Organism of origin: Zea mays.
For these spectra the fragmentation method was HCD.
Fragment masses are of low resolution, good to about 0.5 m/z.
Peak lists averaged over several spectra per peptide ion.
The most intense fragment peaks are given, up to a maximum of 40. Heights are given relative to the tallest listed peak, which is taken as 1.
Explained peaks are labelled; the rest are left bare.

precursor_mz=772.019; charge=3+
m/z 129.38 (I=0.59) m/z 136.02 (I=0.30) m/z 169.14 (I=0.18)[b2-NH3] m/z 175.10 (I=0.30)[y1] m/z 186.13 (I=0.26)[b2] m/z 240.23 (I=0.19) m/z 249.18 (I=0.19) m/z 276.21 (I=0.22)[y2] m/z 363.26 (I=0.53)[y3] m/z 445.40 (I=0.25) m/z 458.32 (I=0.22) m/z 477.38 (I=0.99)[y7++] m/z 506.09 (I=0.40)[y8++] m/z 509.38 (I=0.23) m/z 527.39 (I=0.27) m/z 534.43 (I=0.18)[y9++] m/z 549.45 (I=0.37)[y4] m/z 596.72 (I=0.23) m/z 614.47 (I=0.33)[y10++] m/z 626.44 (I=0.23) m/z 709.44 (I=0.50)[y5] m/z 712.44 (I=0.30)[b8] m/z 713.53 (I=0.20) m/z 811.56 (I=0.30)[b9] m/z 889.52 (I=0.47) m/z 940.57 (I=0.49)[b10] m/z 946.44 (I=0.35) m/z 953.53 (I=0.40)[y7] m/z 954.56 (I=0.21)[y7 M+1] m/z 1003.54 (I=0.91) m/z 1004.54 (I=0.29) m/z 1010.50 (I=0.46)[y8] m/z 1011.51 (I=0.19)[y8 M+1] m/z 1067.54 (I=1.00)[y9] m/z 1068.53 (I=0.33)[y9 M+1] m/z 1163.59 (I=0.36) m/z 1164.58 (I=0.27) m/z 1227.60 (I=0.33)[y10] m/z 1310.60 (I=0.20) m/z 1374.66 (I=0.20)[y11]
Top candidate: GKPAASTVVEFC[Carbamidomethyl]GGPM[Oxidation]C[Carbamidomethyl]WSTR - 99%
Formula: C98H152N28O31S3 | Backbone bonds with an ion: 13 of 20